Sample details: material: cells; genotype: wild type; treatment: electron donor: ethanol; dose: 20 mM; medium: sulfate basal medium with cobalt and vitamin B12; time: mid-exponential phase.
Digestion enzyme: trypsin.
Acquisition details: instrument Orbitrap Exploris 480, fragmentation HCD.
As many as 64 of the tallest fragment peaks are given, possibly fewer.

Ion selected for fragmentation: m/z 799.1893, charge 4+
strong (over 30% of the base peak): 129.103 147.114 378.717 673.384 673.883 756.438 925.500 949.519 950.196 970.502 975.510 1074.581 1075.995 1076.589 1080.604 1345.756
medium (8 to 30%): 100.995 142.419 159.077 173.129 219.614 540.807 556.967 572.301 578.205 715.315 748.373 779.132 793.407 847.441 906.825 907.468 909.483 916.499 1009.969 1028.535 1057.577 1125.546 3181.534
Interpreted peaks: 147.114 = y_1, 756.438 = y_7, 378.717 = y_7 2+, 1080.604 = y_10, 540.807 = y_10 2+, 1345.756 = y_13, 673.384 = y_13 2+, 975.510 = b_7, 1074.581 = b_8, 1057.577 = b_18 2+, 129.103 = y_1-H2O, 572.301 = b_9-H2O 2+, 916.499 = b_15-NH3 2+, 673.883 = y_13 2+ 13C
Leading candidate: QYLRDWLVSIGFNKQPPAPNLPQDVVAK
Confidence: 60%
Other candidates: other, 40%